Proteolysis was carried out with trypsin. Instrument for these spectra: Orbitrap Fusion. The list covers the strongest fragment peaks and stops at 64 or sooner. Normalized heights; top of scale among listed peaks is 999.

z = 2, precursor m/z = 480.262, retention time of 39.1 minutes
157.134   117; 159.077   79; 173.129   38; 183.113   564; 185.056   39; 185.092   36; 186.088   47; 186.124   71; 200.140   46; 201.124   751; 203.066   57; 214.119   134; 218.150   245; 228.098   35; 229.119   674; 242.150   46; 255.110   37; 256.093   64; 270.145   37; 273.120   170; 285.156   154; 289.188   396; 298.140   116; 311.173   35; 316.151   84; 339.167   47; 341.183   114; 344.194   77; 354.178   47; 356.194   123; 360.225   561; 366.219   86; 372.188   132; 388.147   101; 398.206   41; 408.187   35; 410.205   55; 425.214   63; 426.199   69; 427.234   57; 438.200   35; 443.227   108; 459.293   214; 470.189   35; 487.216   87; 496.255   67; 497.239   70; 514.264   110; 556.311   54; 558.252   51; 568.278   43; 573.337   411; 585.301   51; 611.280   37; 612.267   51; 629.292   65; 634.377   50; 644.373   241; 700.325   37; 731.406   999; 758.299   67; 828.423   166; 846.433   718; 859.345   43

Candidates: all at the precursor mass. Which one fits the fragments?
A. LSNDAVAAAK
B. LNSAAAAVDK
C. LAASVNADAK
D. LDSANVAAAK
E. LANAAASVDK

Selected: D, LDSANVAAAK. b and y ions matched: 6 for A, 1 for B, 3 for C, 10 for D and 1 for E.

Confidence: secure
Ion assignments: 159.077 -> internal SA | 185.056 -> internal DS-H2O | 186.088 -> internal AN | 186.124 -> internal NV-CO | 200.140 -> y2-H2O | 201.124 -> a2 | 203.066 -> internal DS | 214.119 -> internal NV | 218.150 -> y2 | 229.119 -> b2 | 242.150 -> internal VAA | 255.110 -> internal SAN-H2O | 273.120 -> internal SAN | 285.156 -> internal ANV | 289.188 -> y3 | 298.140 -> b3-H2O | 316.151 -> b3 | 356.194 -> internal ANVA | 360.225 -> y4 | 372.188 -> internal SANV | 388.147 -> internal DSAN | 459.293 -> y5 | 556.311 -> y6-NH3 | 573.337 -> y6 | 644.373 -> y7 | 731.406 -> y8 | 828.423 -> y9-H2O | 846.433 -> y9